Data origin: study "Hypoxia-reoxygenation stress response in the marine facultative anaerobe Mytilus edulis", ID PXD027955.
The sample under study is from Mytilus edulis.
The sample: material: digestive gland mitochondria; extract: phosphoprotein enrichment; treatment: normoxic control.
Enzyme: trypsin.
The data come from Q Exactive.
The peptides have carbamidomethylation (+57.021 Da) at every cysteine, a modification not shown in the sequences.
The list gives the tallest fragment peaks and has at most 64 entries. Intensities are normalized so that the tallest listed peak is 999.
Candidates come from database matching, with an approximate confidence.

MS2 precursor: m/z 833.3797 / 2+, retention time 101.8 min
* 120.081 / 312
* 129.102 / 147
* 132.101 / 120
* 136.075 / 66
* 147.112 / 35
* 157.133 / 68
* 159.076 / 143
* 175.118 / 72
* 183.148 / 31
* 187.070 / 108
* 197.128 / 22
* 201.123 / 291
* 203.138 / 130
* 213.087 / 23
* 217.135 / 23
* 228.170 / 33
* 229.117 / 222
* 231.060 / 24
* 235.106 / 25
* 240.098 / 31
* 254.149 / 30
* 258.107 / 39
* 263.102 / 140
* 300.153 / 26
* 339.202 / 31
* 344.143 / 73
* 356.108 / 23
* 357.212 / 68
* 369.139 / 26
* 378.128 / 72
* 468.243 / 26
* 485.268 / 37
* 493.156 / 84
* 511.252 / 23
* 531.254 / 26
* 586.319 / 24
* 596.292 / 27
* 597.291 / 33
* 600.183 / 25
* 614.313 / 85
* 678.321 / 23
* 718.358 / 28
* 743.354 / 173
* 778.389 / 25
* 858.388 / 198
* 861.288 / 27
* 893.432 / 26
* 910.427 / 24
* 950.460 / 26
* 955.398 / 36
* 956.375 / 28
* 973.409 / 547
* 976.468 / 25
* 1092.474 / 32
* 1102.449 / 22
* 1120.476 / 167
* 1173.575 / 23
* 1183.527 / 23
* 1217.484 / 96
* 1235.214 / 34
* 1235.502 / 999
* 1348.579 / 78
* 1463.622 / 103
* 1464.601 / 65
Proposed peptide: KVEQEEDDFDIDAI (99%)
PTMs: none
Bonds covered: 12 of 13
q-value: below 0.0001
Protein: Eukaryotic translation initiation factor 5 (MEDL_11671, A0A8S3QMP5)
Location: 427-440
Neutral mass: 1664.745 Da
Stretches of unproven order: K1-V2
Ion assignments:
  132.10 y1 +I
  203.14 y2 +A
  228.17 b2 +KV
  357.21 b3 +E
  485.27 b4 +Q
  614.31 b5 +E
  743.35 b6 +E
  858.39 b7 +D
  973.41 b8 +D
  1120.48 b9 +F
  1235.50 b10 +D
  1348.58 b11 +I
  1463.62 b12 +D
  300.15 y3-H2O
  339.20 b3-H2O
  468.24 b4-NH3
  597.29 b5-NH3
  955.40 b8-H2O
  956.38 b8-NH3
  1217.48 b10-H2O
  586.32 a5
  1092.47 a9
  159.08 DA-CO internal
  187.07 DA internal
  201.12 VE-CO internal
  229.12 VE internal
  231.06 DD internal
  235.11 DF-CO internal
  240.10 EQ-H2O internal
  258.11 EQ internal
  263.10 DF internal
  344.14 DID internal
  378.13 DDF internal
  493.16 DDFD internal
  120.08 Imm-F